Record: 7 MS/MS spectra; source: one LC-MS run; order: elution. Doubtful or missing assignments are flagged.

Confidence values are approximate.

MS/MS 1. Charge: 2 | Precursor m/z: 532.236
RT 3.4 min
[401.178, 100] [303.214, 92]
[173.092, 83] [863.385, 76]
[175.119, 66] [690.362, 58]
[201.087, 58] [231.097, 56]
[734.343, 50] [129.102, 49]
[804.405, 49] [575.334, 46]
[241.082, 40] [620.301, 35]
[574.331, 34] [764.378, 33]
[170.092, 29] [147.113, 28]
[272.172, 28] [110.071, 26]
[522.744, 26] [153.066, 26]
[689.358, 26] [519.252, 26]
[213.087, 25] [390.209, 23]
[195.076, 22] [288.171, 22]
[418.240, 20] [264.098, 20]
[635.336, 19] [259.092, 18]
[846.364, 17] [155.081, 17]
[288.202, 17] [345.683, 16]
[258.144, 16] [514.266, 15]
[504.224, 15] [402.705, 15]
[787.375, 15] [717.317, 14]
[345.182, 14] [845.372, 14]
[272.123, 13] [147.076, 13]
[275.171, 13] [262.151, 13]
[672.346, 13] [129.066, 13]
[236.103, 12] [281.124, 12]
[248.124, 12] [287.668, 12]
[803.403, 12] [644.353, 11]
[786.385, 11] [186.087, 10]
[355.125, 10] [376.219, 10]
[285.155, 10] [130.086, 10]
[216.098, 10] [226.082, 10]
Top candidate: AEENTEQSR [0.99]
Bond coverage: 7 of 8
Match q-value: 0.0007
Labelled peaks:
a_2 173.092
y_7 863.385
y_1 175.119
b_2 201.087
y_6 734.343
y_5 620.301
y_4 519.252
y_3 390.209
y_7-NH3 846.364
y_6-NH3 717.317
y_7-H2O 845.372
y_2 262.151

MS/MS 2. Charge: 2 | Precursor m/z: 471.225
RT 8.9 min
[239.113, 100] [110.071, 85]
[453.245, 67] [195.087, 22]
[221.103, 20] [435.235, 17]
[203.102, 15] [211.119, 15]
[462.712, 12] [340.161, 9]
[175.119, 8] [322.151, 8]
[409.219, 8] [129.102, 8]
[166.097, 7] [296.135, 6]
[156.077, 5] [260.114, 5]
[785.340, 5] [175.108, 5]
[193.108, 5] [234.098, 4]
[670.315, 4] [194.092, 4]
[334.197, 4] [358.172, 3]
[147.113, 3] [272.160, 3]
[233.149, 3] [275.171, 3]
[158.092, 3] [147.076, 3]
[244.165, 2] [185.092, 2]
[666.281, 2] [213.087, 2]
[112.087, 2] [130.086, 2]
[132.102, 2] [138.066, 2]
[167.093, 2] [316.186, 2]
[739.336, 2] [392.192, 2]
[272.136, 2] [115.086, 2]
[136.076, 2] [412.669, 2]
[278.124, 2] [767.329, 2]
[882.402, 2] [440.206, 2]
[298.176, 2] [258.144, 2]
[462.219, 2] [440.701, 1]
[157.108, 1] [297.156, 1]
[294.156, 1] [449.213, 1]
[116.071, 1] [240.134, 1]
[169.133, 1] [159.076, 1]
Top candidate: RDYSSGTR [0.55] / none of these [0.45]
Labelled peaks:
precursor-NH3^2+ 462.712
y_1 175.119
y_7 785.340
y_6 670.315
y_1-NH3 158.092
b_6 666.281
immonium R-NH3 112.087
a_7 739.336
b_2 272.136
immonium Y 136.076
b_7 767.329
precursor-H2O^2+ 462.219
y_1-H2O 157.108

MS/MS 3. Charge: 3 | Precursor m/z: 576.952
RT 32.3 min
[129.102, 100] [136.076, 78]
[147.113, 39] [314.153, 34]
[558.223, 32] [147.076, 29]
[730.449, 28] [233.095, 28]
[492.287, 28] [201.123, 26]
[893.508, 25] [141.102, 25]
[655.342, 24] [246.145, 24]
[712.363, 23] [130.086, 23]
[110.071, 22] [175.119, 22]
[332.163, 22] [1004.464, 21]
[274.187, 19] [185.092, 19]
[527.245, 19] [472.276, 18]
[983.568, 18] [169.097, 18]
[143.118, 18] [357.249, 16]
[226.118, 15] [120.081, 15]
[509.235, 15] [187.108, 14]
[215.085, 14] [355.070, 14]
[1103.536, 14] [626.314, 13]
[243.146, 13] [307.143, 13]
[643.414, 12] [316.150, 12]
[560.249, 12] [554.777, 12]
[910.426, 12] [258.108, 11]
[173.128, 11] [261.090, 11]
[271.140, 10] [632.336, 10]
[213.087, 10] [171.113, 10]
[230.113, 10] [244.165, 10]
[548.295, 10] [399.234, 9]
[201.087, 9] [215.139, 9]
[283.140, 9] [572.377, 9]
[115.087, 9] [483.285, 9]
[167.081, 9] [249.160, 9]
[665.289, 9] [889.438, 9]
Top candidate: PGDGTVVVDEQQDNKK [0.90]
Bond coverage: 6 of 15
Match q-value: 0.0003
Labelled peaks:
y_1-H2O 129.102
y_1 147.113
y_1-NH3 130.086
y_8 1004.464
b_6 527.245
b_6-H2O 509.235
y_9 1103.536
b_7 626.314
y_5 632.336
y_7 889.438

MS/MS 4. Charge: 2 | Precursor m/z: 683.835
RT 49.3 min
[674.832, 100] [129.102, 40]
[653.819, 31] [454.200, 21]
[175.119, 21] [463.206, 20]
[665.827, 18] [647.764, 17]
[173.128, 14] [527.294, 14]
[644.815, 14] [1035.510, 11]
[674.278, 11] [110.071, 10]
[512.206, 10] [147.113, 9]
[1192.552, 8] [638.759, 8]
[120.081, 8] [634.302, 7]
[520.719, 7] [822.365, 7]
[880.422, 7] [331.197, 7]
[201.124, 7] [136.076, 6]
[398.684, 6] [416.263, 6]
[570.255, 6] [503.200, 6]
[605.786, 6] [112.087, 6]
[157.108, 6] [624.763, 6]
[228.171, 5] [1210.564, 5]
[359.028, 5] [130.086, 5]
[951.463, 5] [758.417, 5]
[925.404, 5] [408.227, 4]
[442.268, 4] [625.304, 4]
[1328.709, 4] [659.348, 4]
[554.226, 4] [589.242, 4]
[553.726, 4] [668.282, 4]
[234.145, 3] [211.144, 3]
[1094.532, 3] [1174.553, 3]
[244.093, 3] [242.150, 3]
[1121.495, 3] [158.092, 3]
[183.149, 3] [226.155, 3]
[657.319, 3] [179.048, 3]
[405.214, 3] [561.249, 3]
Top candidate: VKVDEVGGEALGR and a calcium ion in place of two protons (+37.947 Da), position not fixed by the fragments [0.90]
Labelled peaks:
precursor-H2O^2+ 674.832
y_9-H2O^2+ 454.200
y_1 175.119
y_9^2+ 463.206
y_5-H2O 527.294
y_10-NH3^2+ 512.206
b_12 1192.552
y_12^2+ 634.302
y_10^2+ 520.719
b_8 822.365
y_4 416.263
y_11^2+ 570.255
immonium R-NH3 112.087
y_1-H2O 157.108
b_2 228.171
y_8 758.417
y_9 925.404
b_4 442.268
y_12-H2O^2+ 625.304
y_7 659.348
b_2-NH3 211.144
b_12-H2O 1174.553
internal GGE 244.093
internal ALG 242.150
y_11-H2O 1121.495
y_1-NH3 158.092
y_11-H2O^2+ 561.249

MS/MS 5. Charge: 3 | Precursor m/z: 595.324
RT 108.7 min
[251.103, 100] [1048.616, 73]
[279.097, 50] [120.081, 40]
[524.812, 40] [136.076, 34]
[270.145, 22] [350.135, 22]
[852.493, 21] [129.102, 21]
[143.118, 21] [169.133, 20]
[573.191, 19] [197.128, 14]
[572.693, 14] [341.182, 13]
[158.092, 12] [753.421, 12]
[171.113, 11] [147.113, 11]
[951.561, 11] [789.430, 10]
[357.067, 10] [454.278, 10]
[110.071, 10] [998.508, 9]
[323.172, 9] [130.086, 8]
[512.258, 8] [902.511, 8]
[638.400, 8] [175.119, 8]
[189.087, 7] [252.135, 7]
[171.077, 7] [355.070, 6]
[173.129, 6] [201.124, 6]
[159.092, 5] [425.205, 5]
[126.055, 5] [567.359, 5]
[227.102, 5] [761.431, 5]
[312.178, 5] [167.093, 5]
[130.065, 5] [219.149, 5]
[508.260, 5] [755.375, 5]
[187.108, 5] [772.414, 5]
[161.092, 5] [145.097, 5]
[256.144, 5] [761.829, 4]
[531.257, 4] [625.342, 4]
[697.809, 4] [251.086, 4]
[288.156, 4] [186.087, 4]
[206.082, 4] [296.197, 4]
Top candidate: DYAVSTVPVVDALH(cam)LK [0.75] / none of these [0.25]
Labelled peaks:
a_2 251.103
y_9 1048.616
b_2 279.097
y_9^2+ 524.812
immonium Y 136.076
internal VST-H2O 270.145
b_3 350.135
y_7 852.493
y_1-H2O 129.102
internal AV-CO 143.118
internal VP-CO 169.133
internal VP 197.128
y_6 753.421
internal AV 171.113
y_1 147.113
y_8 951.561
y_3 454.278
immonium H 110.071
y_1-NH3 130.086
y_5 638.400
internal ST 189.087
internal ST-H2O 171.077
internal TV-CO 173.129
internal TV 201.124
y_4 567.359
internal VS 187.108
internal ST-CO 161.092
internal VST 288.156
internal VPV 296.197

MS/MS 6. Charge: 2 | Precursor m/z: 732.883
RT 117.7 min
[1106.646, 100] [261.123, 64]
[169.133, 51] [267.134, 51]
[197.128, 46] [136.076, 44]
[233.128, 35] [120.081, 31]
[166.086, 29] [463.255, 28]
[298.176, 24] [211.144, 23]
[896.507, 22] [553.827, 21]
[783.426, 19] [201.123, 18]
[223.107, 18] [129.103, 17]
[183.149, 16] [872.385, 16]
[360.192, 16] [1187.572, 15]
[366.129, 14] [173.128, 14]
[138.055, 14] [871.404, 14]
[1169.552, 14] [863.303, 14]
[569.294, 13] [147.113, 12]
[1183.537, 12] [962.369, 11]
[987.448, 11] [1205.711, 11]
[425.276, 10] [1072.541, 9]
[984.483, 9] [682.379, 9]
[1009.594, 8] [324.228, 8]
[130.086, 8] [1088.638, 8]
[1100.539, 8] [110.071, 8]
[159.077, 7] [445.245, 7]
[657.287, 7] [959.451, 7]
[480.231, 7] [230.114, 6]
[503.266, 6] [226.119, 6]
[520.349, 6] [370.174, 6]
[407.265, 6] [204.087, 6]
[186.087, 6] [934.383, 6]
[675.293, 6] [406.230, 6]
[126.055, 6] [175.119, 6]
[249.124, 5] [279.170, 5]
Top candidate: SATQSAEITIPVTF [0.90]
Bond coverage: 5 of 13
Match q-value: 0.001
Labelled peaks:
y_2 267.134
immonium F 120.081
y_1 166.086
y_4 463.255
internal PVT 298.176
internal ITIP 425.276
b_2 159.077
y_4-H2O 445.245
b_7-H2O 657.287
b_4-H2O 370.174
b_7 675.293
y_2-H2O 249.124

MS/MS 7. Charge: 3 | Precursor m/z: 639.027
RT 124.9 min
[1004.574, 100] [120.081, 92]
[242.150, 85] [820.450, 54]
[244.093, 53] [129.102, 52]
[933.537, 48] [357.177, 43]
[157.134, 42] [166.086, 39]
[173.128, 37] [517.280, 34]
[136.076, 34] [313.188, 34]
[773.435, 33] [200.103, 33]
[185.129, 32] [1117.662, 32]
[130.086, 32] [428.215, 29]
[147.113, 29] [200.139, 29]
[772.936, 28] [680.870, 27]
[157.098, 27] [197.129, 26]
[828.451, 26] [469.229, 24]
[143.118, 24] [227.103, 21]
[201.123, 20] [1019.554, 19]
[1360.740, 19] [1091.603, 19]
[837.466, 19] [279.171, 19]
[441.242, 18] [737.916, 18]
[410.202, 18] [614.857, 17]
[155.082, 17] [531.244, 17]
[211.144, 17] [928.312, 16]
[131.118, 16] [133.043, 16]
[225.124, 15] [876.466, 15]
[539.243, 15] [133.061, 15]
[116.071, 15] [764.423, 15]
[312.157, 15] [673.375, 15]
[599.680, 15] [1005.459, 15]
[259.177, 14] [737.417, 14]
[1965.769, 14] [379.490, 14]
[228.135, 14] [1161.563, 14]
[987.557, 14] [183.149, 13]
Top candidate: GALQAIDQIALFRPLC(cam)K with an M+1 precursor [0.99]
Bond coverage: 11 of 16
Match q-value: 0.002
Labelled peaks:
y_8 1004.574
immonium F 120.081
b_3 242.150
y_6 820.450
internal DQ 244.093
y_1-H2O 129.102
y_7 933.537
internal IDQ 357.177
internal AL-CO 157.134
y_4 517.280
internal ALQ 313.188
y_13^2+ iso1 773.435
internal QA 200.103
internal AL 185.129
y_9 1117.662
y_1-NH3 130.086
internal QAID 428.215
y_1 147.113
y_13^2+ 772.936
y_11^2+ 680.870
y_14-NH3^2+ 828.451
y_11 1360.740
b_5 441.242
y_12^2+ iso1 737.916
internal PL 211.144
immonium C(cam) 133.043
y_13-NH3^2+ 764.423
y_5 673.375
y_12^2+ 737.417
internal PL-CO 183.149

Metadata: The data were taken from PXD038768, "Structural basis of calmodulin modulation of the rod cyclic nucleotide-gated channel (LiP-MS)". Sample from Bos taurus. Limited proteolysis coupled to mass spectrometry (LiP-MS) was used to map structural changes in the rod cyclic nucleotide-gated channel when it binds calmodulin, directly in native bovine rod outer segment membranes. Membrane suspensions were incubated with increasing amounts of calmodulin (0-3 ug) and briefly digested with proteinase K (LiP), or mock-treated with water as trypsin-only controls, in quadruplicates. Rod outer segments in LiP buffer, calmodulin titration, 5 min proteinase K or water, boiled, deoxycholate, TCEP/iodoacetamide, trypsin/Lys-C, C18 cleanup; Easy-nLC 1200 C18 120 min gradient, Orbitrap Exploris 480, 41-window DIA; pooled DDA for library. Sample details: material: rod outer segment membranes. Cleavage enzyme: trypsin. Measured on Orbitrap Exploris 480 (HCD).